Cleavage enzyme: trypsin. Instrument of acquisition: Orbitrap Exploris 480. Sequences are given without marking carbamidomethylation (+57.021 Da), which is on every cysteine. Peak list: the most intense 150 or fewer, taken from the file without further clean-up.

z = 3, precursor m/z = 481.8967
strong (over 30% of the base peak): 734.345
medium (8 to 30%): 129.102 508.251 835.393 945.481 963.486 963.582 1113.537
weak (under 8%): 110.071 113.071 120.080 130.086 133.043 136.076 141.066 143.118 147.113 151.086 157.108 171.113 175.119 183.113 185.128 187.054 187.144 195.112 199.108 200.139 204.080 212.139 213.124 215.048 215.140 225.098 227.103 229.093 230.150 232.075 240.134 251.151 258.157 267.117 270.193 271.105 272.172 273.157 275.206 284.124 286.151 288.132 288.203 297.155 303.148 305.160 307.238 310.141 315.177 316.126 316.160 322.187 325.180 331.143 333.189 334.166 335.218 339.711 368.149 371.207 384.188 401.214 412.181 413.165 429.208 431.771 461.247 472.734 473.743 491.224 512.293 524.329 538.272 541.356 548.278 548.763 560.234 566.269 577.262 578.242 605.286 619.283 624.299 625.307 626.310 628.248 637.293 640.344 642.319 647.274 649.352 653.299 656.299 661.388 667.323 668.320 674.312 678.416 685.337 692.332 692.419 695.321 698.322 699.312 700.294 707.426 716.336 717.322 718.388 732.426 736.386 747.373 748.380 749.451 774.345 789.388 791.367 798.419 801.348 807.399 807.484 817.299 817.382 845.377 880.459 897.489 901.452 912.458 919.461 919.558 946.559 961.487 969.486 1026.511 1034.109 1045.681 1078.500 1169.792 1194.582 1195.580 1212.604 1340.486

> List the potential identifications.
CAVSGGNLHSGAGTR (99%)

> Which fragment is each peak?
110.071 is Imm-H | 133.043 is a1 | 157.108 is y1-H2O | 175.119 is y1 | 204.080 is a2 | 232.075 is b2 | 258.157 is y2-H2O | 303.148 is a3 | 315.177 is y3-H2O | 316.160 is y3-NH3 | 331.143 is b3 | 333.189 is y3 | 334.166 is y7-H2O²⁺ | 461.247 is y5 | 548.278 is y6 | 548.763 is y12-NH3²⁺ | 628.248 is b7-H2O | 667.323 is y7-H2O | 685.337 is y7 | 798.419 is y8 | 912.458 is y9 | 969.486 is y10 | 1026.511 is y11 | 1113.537 is y12 | 1212.604 is y13